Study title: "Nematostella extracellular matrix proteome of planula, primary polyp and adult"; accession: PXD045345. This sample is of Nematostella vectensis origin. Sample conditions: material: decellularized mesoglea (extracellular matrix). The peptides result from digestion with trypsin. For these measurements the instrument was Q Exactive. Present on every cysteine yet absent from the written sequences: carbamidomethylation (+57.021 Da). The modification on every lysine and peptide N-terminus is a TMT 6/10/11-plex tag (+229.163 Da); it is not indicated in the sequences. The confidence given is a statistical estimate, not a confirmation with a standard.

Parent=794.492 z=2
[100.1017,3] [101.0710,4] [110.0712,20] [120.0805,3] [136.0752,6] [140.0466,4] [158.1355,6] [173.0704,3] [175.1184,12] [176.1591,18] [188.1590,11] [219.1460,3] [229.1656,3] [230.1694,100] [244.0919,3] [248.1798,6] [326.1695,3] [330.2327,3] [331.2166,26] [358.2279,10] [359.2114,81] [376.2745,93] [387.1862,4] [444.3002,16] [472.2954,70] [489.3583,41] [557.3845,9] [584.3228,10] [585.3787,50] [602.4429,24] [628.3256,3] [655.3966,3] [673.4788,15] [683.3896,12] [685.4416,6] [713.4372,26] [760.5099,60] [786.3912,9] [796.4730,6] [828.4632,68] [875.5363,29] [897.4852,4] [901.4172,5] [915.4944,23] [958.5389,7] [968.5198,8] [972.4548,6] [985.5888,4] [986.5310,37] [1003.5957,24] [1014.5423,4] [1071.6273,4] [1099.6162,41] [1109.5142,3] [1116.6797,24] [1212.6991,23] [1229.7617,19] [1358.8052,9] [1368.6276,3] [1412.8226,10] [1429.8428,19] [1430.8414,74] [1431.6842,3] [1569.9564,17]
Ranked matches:
  ELLQDSALIK 99%
Molecular formula: C66[13C]8H128N14[15N]2O21
Monoisotopic mass: 1586.9649 Da
Share of listed intensity explained: 75%
Backbone bonds with an ion: 9 of 9
Protein: Heat shock protein 75 kDa, mitochondrial (NEMVEDRAFT_v1g162107, A7RS03)
Precursor neutral mass: 1586.969 Da
Residues the ladder does not order: none
Assigned peaks: 101.0710 (Imm-Q), 230.1694 (intact tag), 244.0919 (internal-QD), 331.2166 (a1), 359.2114 (b1), 376.2745 (y1), 387.1862 (internal-DSAL), 444.3002 (a2), 472.2954 (b2), 489.3583 (y2), 557.3845 (a3), 585.3787 (b3), 602.4429 (y3), 673.4788 (y4), 685.4416 (a4), 713.4372 (b4), 760.5099 (y5), 828.4632 (b5), 875.5363 (y6), 897.4852 (b6-H2O), 915.4944 (b6), 958.5389 (a7), 968.5198 (b7-H2O), 985.5888 (y7-H2O), 986.5310 (b7), 1003.5957 (y7), 1071.6273 (a8), 1099.6162 (b8), 1116.6797 (y8), 1212.6991 (b9), 1229.7617 (y9)